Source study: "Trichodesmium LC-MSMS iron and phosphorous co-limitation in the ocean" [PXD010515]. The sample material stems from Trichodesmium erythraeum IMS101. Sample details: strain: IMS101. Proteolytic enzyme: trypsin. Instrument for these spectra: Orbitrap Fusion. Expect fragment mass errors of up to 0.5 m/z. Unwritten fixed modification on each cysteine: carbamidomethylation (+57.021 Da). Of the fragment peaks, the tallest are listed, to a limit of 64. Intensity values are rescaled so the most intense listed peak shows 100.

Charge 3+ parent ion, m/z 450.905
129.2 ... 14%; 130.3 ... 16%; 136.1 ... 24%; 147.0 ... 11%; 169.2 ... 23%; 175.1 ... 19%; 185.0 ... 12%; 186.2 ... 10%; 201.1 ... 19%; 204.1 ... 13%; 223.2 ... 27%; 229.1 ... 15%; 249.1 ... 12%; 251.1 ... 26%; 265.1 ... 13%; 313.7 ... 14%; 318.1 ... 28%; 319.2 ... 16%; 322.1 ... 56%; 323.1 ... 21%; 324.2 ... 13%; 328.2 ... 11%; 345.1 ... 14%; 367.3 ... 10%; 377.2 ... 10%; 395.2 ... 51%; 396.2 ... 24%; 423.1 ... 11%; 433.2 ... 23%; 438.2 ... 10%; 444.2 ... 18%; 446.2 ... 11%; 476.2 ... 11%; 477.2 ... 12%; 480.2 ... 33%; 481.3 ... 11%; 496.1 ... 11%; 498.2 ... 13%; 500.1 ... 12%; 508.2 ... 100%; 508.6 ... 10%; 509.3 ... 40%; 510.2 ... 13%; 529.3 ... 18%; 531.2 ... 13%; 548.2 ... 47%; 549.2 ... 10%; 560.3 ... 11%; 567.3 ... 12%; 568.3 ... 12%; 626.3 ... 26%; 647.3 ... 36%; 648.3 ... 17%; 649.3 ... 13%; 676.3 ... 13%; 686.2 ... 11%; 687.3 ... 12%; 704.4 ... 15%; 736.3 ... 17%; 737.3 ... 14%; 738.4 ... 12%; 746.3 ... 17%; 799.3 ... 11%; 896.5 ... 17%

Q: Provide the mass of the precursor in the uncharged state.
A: 1349.693 Da, calculated as (m/z − 1.00728) × 3.

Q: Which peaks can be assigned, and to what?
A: 147.0 y1, 204.1 y2, 318.1 y3, 433.2 y4, 548.2 y5, 647.3 y6, 746.3 y7, 251.1 b2, 395.2 b4, 508.2 b5, 704.4 b7, 531.2 y5-NH3, 223.2 a2, 480.2 a5, 549.2 y5 isotope, 648.3 y6 isotope

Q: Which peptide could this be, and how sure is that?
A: HISGLPVVDDNGK
Reliability: 0.99

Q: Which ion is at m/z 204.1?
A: The peak at m/z 204.1 comes from y2, that is, the last 2 residues (GK), charge 1+.

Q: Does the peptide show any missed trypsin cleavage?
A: Missed sites: 0.

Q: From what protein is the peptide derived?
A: Putative signal transduction protein with CBS domains (Tery_2240, Q112V5), residues 34 to 46.